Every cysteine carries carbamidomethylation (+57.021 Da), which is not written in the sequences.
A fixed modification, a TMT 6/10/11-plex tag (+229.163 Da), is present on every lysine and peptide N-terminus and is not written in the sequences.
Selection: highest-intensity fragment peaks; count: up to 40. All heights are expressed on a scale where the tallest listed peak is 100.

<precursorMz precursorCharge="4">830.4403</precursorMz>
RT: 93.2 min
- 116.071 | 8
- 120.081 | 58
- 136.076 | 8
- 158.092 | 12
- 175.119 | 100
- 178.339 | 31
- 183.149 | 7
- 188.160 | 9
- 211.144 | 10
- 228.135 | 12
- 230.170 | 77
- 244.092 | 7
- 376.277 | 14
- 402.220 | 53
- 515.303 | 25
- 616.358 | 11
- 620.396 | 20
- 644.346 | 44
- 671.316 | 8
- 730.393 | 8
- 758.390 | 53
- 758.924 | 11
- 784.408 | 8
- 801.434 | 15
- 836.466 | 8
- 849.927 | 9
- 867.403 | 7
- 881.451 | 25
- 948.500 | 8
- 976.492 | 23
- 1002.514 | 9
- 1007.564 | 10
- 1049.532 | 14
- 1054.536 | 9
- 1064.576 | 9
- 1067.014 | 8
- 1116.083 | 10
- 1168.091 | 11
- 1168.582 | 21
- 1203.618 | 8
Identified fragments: none made
Interpretation: none found
Observed mass: 3317.732 Da

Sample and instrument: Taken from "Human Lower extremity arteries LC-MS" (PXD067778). The sample was obtained from Homo sapiens. The study screens proteins in lower extremity arteries from patients with type 2 diabetes and from non-diabetic controls to find therapeutic targets for diabetic vascular complications. Three diabetic and three control artery samples, obtained at amputation, were labelled with a 6-plex TMT and measured together in repeated injections. Digestion of the proteins employed trypsin. The measurements used TripleTOF 5600 as the mass spectrometer and HCD for fragmentation.